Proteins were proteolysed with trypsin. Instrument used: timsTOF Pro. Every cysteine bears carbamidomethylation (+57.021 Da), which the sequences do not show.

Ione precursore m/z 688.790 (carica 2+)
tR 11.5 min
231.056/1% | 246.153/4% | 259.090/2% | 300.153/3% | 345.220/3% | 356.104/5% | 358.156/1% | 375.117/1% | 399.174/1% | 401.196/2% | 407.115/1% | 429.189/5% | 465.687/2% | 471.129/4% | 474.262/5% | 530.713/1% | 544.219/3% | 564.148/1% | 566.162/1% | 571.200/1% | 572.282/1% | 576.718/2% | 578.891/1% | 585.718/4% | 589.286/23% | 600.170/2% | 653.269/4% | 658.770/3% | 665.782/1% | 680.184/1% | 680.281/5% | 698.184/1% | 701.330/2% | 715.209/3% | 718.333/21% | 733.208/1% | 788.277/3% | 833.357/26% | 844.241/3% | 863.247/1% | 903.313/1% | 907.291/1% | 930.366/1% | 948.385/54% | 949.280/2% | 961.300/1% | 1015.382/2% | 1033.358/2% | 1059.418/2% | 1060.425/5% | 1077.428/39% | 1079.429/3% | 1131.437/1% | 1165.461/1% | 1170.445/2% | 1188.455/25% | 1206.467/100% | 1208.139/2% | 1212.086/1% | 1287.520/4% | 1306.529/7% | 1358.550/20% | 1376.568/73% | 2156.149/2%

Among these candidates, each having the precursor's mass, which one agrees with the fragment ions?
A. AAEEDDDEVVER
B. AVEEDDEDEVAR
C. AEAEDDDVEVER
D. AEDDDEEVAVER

Choice B (AVEEDDEDEVAR). Counting the matched b and y ions gives 1 for A, 14 for B, 1 for C and 3 for D.

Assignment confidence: firm, 99%
Annotated peaks: 1206.467 (y(10)); 1376.568 (parent); 948.385 (y(8)); 1077.428 (y(9)); 833.357 (y(7)); 1188.455 (y(10)-H2O); 589.286 (y(5)); 718.333 (y(6)); 474.262 (y(4)); 429.189 (b(4)); 680.281 (parent-NH3²⁺); 653.269 (y(11)²⁺); 246.153 (y(2)); 1287.520 (y(11)-H2O); 300.153 (b(3)); 345.220 (y(3)); 788.277 (b(7)); 544.219 (b(5)); 1059.418 (y(9)-H2O); 259.090 (internal EE); 465.687 (y(8)-H2O²⁺); 903.313 (b(8)); 1131.437 (b(10)); 358.156 (internal VEE); 930.366 (y(8)-H2O)